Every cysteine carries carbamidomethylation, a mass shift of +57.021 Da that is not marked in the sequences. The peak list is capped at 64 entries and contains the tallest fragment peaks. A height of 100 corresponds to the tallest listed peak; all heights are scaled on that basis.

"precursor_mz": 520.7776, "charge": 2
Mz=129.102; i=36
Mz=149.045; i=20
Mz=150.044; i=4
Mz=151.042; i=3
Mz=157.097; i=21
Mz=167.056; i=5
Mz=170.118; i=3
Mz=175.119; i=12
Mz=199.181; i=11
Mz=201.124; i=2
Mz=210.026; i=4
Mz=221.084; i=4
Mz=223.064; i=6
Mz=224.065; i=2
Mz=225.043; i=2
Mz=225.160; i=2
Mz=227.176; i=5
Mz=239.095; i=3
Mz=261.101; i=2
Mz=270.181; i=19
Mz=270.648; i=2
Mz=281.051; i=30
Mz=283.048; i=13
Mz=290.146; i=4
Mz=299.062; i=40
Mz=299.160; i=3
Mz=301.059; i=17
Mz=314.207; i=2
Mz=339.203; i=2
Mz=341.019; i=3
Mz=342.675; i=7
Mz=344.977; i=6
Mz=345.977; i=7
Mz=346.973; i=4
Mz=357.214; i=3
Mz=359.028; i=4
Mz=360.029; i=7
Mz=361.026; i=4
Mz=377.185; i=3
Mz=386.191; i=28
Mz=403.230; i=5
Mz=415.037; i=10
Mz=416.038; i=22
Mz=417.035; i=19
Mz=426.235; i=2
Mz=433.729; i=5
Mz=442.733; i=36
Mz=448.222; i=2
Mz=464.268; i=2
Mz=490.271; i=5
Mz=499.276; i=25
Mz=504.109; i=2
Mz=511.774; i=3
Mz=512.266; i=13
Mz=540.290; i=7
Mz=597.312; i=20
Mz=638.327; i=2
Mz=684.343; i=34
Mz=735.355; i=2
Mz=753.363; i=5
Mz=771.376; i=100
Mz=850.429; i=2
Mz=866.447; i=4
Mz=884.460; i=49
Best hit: [Carbamyl]-ILSSGHIDR - 0.75
Precursor neutral mass: 1039.541 Da
Assignments: 175.119 (y1), 290.146 (y2), 403.230 (y3), 540.290 (y4), 270.648 (y4^2+), 597.312 (y5), 299.160 (y5^2+), 684.343 (y6), 342.675 (y6^2+), 771.376 (y7), 386.191 (y7^2+), 884.460 (y8), 442.733 (y8^2+), 157.097 (b1), 270.181 (b2), 357.214 (b3), 638.327 (b6), 753.363 (y7-18), 377.185 (y7-18^2+), 339.203 (b3-18), 426.235 (b4-18), 129.102 (a1), 511.774 (precursor-18^2+), 512.266 (precursor-17^2+), 201.124 (LS internal)

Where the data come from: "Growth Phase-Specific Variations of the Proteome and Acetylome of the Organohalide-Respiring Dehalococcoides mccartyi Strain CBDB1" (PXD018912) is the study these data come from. Sample origin: Dehalococcoides mccartyi CBDB1. Sample conditions: strain: CBDB1; material: cells; medium: carbonate-buffered synthetic medium with acetate, hydrogen and 1,2,3-trichlorobenzene. Digested with trypsin.